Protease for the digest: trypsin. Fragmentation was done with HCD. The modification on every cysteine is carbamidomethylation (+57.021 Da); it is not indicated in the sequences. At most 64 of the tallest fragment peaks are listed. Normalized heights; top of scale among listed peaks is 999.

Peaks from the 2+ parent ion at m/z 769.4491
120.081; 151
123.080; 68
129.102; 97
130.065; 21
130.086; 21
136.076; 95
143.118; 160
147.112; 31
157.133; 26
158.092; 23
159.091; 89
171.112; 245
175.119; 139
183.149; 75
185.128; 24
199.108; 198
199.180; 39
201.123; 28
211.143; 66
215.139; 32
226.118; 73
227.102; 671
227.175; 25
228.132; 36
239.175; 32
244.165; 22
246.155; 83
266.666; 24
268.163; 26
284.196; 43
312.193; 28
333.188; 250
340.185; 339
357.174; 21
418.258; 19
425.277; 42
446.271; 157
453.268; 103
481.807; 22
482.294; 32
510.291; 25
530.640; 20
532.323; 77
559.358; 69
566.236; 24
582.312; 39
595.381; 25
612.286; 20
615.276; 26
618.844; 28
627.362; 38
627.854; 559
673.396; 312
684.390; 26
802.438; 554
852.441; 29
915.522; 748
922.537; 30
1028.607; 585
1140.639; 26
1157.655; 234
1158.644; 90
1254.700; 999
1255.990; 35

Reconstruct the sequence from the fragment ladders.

The precursor's neutral mass is 1536.884 Da, given m/z 769.4491 and charge 2+.

Stepping through the y ions from the C-terminus, beginning from water plus a proton (19.018):
y1 175.119: +156.101 = R
y2 246.155: +71.036 = A
y3 333.188: +87.033 = S
y4 446.271: +113.083 = L/I
y5 559.358: +113.087 = L/I
y6 673.396: +114.038 = N
y7 802.438: +129.042 = E
y8 915.522: +113.084 = L/I
y9 1028.607: +113.085 = L/I
y10 1157.655: +129.048 = perhaps E
y11 1254.700: +97.045 = P
Last y ion to MH+: 283.19 = an open gap

Start at 1.007 (a proton) and follow the b series from the N-terminus:
b2 171.112: +170.105 = a gap that may be A + V, or G + L/I (this step gives no order)
b3 284.196: +113.084 = L/I
b5 510.291: +226.095 = a gap that may be E + P (this step gives no order)

Partial sequence: [170.105 Da]LP[129.048 Da]LLENLLSAR. Leu and Ile weigh the same, so both are written L.

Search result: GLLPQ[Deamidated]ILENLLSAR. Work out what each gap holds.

- GL: calculated 170.106, observed 170.105
- Q[Deamidated]: calculated 129.043, observed 129.048
Peptide mass: 1536.888 Da (calculated).

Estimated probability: 99%
What each peak is:
  143.118 a2
  158.092 y1-NH3
  171.112 b2
  175.119 y1
  183.149 internal LP-CO
  199.108 internal PQ[Deamidated]-CO
  199.180 internal LL-CO
  201.123 internal LS
  211.143 internal LP
  227.102 internal PQ[Deamidated]
  227.175 internal LL
  228.132 internal NL
  246.155 y2
  284.196 b3
  333.188 y3
  340.185 internal LPQ[Deamidated]
  357.174 internal LEN
  446.271 y4
  453.268 internal LLPQ[Deamidated]
  482.294 a5
  510.291 b5
  559.358 y5
  582.312 internal PQ[Deamidated]ILE
  618.844 y11-H2O++
  627.854 y11++
  673.396 y6
  684.390 y12++
  802.438 y7
  915.522 y8
  1028.607 y9
  1157.655 y10
  1254.700 y11